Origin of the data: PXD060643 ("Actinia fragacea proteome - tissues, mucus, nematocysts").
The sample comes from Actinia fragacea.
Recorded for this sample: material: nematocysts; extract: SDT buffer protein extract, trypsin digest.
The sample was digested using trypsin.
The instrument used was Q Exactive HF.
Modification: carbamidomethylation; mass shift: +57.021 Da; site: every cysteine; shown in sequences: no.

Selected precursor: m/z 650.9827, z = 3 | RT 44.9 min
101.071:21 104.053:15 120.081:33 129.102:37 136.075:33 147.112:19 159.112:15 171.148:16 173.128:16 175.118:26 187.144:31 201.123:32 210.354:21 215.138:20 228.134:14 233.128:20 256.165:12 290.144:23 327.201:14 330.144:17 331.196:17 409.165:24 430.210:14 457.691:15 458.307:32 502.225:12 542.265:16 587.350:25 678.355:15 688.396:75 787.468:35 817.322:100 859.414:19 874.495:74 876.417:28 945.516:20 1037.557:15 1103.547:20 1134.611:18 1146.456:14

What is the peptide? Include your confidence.
- RPSSNCDPYSVTEAIVR (confidence 0.99)

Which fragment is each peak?
y1 175.118
y4 458.307
y5 587.350
y6 688.396
y7 787.468
y8 874.495
y9 1037.557
y10 1134.611
b5 542.265
b7 817.322
b7(2+) 409.165
b8(2+) 457.691
b10-H2O 1146.456
int VT-CO 173.128
int VT 201.123
immonium Y 136.075

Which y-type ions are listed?
y1, y4, y5, y6, y7, y8, y9 and y10.

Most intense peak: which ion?
Peak at m/z 817.322, assigned b7: the first 7 residues (RPSSNCD), charge 1+.